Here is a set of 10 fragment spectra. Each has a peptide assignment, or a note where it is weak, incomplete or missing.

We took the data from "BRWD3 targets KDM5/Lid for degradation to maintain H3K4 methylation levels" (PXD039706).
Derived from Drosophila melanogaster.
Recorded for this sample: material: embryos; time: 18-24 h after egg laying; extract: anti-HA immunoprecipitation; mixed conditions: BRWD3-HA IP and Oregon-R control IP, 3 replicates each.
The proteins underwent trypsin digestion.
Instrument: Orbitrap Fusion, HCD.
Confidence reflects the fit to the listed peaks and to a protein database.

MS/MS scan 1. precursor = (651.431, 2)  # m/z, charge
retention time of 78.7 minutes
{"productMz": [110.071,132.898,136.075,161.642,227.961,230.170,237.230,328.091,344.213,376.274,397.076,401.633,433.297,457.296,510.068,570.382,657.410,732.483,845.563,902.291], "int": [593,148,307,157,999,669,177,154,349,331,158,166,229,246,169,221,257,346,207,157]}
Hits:
1) (tmt)-NILSIVGK(tmt) [0.99]
Cleavages seen: 6 of 7
Species: Drosophila melanogaster
Order not shown by the fragments: I5-V6
Explained peaks:
intact tag	230.170
b1	344.213
y1	376.274
y2	433.297
b2	457.296
b3	570.382
b4	657.410
y5	732.483
y6	845.563

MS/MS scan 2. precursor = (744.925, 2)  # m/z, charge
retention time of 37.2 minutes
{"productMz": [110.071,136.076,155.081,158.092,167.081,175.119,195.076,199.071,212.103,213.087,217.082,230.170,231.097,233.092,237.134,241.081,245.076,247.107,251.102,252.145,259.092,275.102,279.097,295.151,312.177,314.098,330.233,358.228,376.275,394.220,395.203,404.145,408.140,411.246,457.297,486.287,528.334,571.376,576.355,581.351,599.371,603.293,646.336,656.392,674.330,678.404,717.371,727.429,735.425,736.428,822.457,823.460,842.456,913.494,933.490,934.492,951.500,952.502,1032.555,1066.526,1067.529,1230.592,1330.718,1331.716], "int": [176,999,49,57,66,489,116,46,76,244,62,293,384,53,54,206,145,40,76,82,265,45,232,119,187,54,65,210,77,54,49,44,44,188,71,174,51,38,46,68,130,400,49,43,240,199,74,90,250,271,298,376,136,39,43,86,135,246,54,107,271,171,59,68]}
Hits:
1) (tmt)-QVAQQEAEK(tmt) [0.90]
Cleavages seen: 6 of 8
Species: Drosophila melanogaster
Order not shown by the fragments: Q5-E6, A7-E8
Explained peaks:
intact tag	230.170
a1	330.233
b1	358.228
y1	376.275
b2	457.297
b3	528.334
y3	576.355
b4	656.392
b6	913.494
y7	1032.555

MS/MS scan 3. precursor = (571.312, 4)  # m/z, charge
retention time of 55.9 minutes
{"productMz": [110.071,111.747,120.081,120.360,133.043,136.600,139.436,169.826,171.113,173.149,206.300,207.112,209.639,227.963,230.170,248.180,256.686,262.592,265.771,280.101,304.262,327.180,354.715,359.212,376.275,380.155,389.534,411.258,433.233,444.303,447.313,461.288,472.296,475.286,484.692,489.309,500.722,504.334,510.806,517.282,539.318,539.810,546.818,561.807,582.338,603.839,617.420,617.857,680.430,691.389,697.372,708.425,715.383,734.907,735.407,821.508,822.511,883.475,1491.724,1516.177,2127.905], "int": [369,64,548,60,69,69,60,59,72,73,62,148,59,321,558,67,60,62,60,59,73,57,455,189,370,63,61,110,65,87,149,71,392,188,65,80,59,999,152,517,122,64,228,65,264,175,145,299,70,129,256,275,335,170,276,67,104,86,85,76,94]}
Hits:
1) (tmt)-ASEPTVSFAADK(tmt)DEK(tmt) [0.90]
Cleavages seen: 9 of 14
Species: Drosophila melanogaster
Order not shown by the fragments: A1-E3, P4-T5, K12-E14
Explained peaks:
immonium F	120.081
intact tag	230.170
y1	376.275
y4^2+	489.309
b3	517.282
y5^2+	546.818
y6^2+	582.338
y7^2+	617.857
y8^2+	691.389
b5-18	697.372
b5	715.383
y9^2+	734.907
y9^2+ M+1	735.407

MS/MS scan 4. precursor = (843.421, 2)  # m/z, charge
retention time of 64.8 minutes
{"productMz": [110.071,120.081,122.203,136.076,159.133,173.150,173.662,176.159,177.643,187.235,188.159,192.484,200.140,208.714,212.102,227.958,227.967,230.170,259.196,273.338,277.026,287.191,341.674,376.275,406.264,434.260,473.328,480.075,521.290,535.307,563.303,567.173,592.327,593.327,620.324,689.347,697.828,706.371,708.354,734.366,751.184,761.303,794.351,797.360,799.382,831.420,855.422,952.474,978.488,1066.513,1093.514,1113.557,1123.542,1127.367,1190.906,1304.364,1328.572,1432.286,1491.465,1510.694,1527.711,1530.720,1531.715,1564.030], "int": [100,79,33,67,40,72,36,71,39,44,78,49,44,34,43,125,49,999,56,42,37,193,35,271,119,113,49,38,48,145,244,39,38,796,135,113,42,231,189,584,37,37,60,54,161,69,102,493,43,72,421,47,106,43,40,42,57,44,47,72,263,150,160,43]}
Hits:
1) (tmt)-GFEGNPFDGC(cam)K(tmt) [0.99]
Cleavages seen: 9 of 10
Species: Drosophila melanogaster
Order not shown by the fragments: G9-C10
Explained peaks:
immonium F	120.081
int. NP	212.102
intact tag	230.170
a1	259.196
b1	287.191
y1	376.275
a2	406.264
b2	434.260
a3	535.307
b3	563.303
a4	592.327
y3	593.327
b4	620.324
a5	706.371
y4	708.354
b5	734.366
b6	831.420
y5	855.422
y6	952.474
b7	978.488
y7	1066.513
b8	1093.514
y8	1123.542

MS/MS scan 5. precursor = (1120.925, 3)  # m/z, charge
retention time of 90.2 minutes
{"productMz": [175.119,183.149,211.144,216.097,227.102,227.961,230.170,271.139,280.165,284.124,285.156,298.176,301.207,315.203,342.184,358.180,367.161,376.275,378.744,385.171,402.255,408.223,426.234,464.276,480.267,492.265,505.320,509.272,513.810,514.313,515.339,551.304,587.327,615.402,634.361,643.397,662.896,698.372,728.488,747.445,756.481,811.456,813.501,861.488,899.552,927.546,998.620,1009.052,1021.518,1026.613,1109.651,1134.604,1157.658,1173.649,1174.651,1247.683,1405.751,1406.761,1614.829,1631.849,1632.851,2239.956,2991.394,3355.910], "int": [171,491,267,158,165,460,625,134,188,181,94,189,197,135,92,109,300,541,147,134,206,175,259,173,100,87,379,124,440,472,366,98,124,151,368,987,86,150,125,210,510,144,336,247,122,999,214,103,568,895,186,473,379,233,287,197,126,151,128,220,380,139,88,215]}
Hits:
1) (tmt)-ATLQIGNVM(ox)PLSQMPEGTIIC(cam)NLEEK(tmt) [0.80]
2) (tmt)-ATLQIGNVMPLSQM(ox)PEGTIIC(cam)NLEEK(tmt) [0.20]
Too few site-determining ions to place the modification firmly.
Explained peaks, assuming the first:
int. PL-28	183.149
int. PL	211.144
int. SQ	216.097
int. PE	227.102
intact tag	230.170
int. GNV	271.139
int. PLS-18	280.165
int. PEG	284.124
int. IGN	285.156
int. PLS	298.176
b1	301.207
int. M(ox)PL	358.180
y1	376.275
int. PEGT	385.171
b2	402.255
int. PLSQ	426.234
y2	505.320
b3	515.339
a4	615.402
y3	634.361
b4	643.397
a5	728.488
y4	747.445
b5	756.481
b6	813.501
y5	861.488
a7	899.552
b7	927.546
a8	998.620
y6	1021.518
b8	1026.613
b9-64	1109.651
y7	1134.604
b9	1173.649
b9 M+1	1174.651
y8	1247.683
y10	1405.751
y10 M+1	1406.761
y12-17	1614.829
y12	1631.849
y12 M+1	1632.851

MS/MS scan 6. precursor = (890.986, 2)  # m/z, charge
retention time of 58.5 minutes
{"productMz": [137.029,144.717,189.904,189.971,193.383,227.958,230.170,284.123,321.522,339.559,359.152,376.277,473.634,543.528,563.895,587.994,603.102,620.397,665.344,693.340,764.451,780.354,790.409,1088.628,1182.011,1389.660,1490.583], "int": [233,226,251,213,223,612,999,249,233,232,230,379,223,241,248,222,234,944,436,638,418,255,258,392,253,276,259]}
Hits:
1) (tmt)-YNGEPVQGSPFK(tmt) [0.90]
Cleavages seen: 4 of 11
Order not shown by the fragments: Y1-E4, P5-Q7, G8-S9, P10-F11
Explained peaks:
intact tag	230.170
int. GEP	284.123
y1	376.277
y3	620.397
a4	665.344
b4	693.340
y5	764.451
y8	1088.628

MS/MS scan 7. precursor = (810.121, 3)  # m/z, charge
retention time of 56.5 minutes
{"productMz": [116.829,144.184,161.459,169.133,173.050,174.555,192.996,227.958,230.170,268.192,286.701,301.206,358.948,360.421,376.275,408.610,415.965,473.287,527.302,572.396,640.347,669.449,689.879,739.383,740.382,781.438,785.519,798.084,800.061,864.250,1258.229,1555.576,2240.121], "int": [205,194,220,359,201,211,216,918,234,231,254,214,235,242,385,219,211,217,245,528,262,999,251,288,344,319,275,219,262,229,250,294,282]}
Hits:
1) (tmt)-APEPDPVTPSPVTNQPPVK(tmt) [0.90]
Cleavages seen: 6 of 18
Order not shown by the fragments: P2-E3, P4-D5, P6-Q15, P17-V18
Explained peaks:
intact tag	230.170
y3^2+	286.701
b1	301.206
y1	376.275
b3	527.302
y3	572.396
y4	669.449
b5	739.383

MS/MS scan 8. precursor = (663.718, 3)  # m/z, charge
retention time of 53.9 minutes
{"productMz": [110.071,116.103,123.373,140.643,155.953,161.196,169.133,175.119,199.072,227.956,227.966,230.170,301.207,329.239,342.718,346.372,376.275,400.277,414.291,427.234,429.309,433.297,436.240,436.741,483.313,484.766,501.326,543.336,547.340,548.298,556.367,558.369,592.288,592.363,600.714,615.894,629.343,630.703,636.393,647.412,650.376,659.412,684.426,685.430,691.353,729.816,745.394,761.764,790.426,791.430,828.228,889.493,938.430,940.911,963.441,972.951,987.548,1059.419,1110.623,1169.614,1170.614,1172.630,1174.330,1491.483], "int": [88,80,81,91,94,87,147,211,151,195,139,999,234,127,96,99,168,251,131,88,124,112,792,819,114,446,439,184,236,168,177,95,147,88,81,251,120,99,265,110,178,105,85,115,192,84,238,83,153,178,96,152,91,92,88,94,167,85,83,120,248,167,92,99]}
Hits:
1) (tmt)-VVQQTTQSELVNGK(tmt) [0.90]
Cleavages seen: 6 of 13
Species: Drosophila melanogaster
Order not shown by the fragments: V2-Q3, T5-V11
Explained peaks:
intact tag	230.170
b1	329.239
y1	376.275
y2	433.297
y3	547.340
b3	556.367
b4	684.426

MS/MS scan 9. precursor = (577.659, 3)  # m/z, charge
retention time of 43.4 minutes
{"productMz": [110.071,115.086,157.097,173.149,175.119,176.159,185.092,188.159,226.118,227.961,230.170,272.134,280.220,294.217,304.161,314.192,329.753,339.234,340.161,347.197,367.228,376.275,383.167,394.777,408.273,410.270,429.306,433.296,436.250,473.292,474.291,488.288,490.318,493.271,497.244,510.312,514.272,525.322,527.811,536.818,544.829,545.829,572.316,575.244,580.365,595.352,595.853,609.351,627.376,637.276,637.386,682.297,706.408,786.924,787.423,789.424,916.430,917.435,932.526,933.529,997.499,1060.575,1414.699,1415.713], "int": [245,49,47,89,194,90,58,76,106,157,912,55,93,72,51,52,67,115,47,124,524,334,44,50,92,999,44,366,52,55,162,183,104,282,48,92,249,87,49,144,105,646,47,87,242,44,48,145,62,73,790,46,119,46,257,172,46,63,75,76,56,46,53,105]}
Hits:
1) (tmt)-K(tmt)VEC(cam)IEPQNR [0.90]
Cleavages seen: 6 of 9
Species: Drosophila melanogaster
Order not shown by the fragments: V2-E3, P7-N9
Explained peaks:
y1	175.119
intact tag	230.170
y2-17	272.134
b1^2+	294.217
b3^2+	408.273
b4^2+	488.288
y4-17	497.244
y4	514.272
b5^2+	544.829
b6^2+	609.351
y7	916.430

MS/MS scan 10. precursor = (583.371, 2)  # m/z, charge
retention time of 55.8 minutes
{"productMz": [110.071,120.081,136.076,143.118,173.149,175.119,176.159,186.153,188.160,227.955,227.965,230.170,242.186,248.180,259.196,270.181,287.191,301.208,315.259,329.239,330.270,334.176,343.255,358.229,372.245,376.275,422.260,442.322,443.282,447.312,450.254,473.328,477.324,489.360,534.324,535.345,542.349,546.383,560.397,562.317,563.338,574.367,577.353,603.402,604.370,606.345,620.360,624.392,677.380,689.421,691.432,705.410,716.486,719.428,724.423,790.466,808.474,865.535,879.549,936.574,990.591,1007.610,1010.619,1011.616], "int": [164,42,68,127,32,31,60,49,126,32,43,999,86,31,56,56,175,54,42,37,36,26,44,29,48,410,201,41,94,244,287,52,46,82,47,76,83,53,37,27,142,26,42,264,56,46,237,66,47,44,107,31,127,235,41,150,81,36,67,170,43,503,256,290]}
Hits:
1) (tmt)-GYLGVAK(tmt) [0.99]
Cleavages seen: 6 of 6
Species: Drosophila melanogaster
Order not shown by the fragments: none
Explained peaks:
immonium Y	136.076
intact tag	230.170
a1	259.196
int. LGV	270.181
b1	287.191
int. YLG	334.176
y1	376.275
a2	422.260
y2	447.312
b2	450.254
a3	535.345
y3	546.383
b3	563.338
p-18^2+	574.367
y4	603.402
b4	620.360
a5	691.432
y5	716.486
b5	719.428
b6	790.466
y6	879.549